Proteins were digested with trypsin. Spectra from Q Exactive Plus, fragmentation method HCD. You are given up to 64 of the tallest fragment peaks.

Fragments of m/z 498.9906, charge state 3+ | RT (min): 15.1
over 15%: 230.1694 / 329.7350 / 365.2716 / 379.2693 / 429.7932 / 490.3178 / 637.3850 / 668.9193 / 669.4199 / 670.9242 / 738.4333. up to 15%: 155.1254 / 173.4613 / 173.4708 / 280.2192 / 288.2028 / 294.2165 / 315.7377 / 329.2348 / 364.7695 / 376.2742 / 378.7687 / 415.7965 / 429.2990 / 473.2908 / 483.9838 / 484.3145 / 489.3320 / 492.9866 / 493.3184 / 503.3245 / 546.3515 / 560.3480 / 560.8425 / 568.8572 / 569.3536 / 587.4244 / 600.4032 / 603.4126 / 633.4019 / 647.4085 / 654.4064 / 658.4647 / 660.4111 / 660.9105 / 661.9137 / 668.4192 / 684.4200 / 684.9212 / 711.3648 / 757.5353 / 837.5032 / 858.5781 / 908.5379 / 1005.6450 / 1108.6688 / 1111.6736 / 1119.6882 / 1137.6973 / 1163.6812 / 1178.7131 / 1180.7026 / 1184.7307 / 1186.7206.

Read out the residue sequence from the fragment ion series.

The precursor has m/z 498.9906 and charge 3+, which gives a neutral mass of 1493.950 Da.

The y series goes from the C-terminus, and its starting value is water plus a proton (19.018):
y1 376.2742: +357.2564 = K(+229.16)
y2 490.3178: +114.0436 = N
y3 637.3850: +147.0672 = F
y4 738.4333: +101.0483 = T
y5 837.5032: +99.0699 = V
y6 908.5379: +71.0347 = A
How far from the last y ion to MH+? 586.42 = K(+229.16) with the terminal +229.16

b ions read from the N-terminal end; the starting point is a proton (1.007):
b1 587.4244: +586.4171 = K(+229.16) with the terminal +229.16
b2 658.4647: +71.0403 = A
b3 757.5353: +99.0706 = V
b4 858.5781: +101.0428 = T
b5 1005.6450: +147.0669 = F
b6 1119.6882: +114.0432 = N
MH+ - H2O - last b ion: 357.26 = K(+229.16)

Assigned peptide [TMT6plex]-K[TMT6plex]AVTFNK[TMT6plex], theoretical mass 1493.954 Da.

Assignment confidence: firm, 99%
Interpreted peaks:
230.1694 tag ion
294.2165 b1^2+
329.7350 b2^2+
376.2742 y1
379.2693 b3^2+
429.7932 b4^2+
473.2908 y2-NH3
490.3178 y2
492.9866 prec-H2O^3+
493.3184 prec-NH3^3+
503.3245 b5^2+
560.3480 b6^2+
587.4244 b1
637.3850 y3
658.4647 b2
738.4333 y4
757.5353 b3
837.5032 y5
858.5781 b4
908.5379 y6
1005.6450 b5
1119.6882 b6